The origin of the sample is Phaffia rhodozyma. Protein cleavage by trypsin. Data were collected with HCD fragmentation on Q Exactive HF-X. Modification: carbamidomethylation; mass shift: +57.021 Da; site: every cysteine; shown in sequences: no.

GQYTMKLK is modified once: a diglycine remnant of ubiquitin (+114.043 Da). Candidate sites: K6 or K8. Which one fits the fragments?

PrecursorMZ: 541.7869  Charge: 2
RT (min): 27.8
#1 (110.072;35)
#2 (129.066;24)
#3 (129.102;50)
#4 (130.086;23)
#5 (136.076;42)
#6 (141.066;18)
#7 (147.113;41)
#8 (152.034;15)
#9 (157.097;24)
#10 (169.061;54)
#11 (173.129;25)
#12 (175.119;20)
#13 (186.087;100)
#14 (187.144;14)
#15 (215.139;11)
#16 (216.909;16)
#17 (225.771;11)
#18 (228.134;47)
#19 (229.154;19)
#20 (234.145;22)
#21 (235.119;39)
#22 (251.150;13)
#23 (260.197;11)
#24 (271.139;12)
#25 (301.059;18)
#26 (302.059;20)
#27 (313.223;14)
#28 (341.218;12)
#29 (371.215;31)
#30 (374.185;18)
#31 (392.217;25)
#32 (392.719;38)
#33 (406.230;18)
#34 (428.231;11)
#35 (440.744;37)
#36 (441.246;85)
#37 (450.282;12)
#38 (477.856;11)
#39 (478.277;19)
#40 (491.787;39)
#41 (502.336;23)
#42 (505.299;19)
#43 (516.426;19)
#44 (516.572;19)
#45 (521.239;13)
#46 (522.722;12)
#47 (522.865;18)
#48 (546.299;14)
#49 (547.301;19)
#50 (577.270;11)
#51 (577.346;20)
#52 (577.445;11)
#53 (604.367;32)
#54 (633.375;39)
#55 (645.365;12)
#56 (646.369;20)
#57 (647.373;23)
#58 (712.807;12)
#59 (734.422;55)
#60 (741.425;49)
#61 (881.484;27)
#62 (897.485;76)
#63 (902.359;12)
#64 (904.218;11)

The modified site is K6, giving GQYTMK[GG]LK. Checked against y1 at 147.113 and y2 at 260.197: K6 fits, no fit for K8.

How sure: 99%
Fragment ions: 147.113 -> y1, 260.197 -> y2, 502.336 -> y3, 633.375 -> y4, 734.422 -> y5, 897.485 -> y6, 186.087 -> b2, 129.102 -> y1-H2O, 130.086 -> y1-NH3, 169.061 -> b2-NH3, 136.076 -> immonium Y
Another precursor seems to contribute: VGALHVVTASK [z=2] - 157.097 -> b2, 228.134 -> b3, 234.145 -> y2, 341.218 -> b4, 406.230 -> y4, 478.277 -> b5, 505.299 -> y5, 577.346 -> b6, 604.367 -> y6, 741.425 -> y7